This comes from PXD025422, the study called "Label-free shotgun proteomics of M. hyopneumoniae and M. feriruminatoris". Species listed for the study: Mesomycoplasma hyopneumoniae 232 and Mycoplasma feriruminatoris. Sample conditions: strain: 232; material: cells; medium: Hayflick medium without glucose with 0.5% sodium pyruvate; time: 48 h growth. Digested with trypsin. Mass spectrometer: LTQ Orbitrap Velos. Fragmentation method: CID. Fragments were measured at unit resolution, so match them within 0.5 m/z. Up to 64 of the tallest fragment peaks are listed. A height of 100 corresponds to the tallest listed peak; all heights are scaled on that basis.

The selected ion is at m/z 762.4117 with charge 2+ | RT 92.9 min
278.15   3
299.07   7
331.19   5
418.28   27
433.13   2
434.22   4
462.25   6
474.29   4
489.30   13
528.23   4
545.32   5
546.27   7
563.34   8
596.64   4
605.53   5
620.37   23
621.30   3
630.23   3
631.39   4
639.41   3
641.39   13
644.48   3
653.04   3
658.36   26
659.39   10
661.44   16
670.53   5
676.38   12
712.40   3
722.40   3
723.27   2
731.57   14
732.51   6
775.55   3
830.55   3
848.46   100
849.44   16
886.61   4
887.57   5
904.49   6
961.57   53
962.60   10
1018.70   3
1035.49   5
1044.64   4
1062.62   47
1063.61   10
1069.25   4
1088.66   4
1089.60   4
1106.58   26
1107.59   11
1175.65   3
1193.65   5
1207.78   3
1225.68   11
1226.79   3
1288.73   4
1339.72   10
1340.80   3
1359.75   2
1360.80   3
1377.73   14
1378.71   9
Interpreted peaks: 331.19: y3 +LAK | 418.28: y4 +S | 489.30: y5 +A | 620.37: y6 +M | 848.46: y8 +VE | 961.57: y9 +I | 1062.62: y10 +T | 1225.68: y11 +Y | 1339.72: y12 +N | 670.53: y12(2+) | 299.07: b3 +ALN | 462.25: b4 +Y | 563.34: b5 +T | 676.38: b6 +I | 775.55: b7 +V | 904.49: b8 +E | 1035.49: b9 +M | 1106.58: b10 +A | 1193.65: b11 +S | 1377.73: b13 +LA | 830.55: y8-H2O | 1044.64: y10-H2O | 661.44: y12-H2O(2+) | 545.32: b5-H2O | 546.27: b5-NH3 | 658.36: b6-H2O | 886.61: b8-H2O | 887.57: b8-NH3 | 1088.66: b10-H2O | 1089.60: b10-NH3 | 1175.65: b11-H2O | 1288.73: b12-H2O | 1359.75: b13-H2O | 1360.80: b13-NH3 | 434.22: a4 | 621.30: y6 13C | 849.44: y8 13C | 962.60: y9 13C | 1063.61: y10 13C | 1107.59: b10 13C | 1226.79: y11 13C | 1340.80: y12 13C | 1378.71: b13 13C
Top candidate: ALNYTIVEMASLAK, 0.99
Monoisotopic mass: 1522.8065 Da; Mass error: +1.5 ppm; Explained intensity: 85%; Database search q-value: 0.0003; Precursor neutral mass: 1522.809 Da; Residues the ladder does not order: A1-L2, L12-A13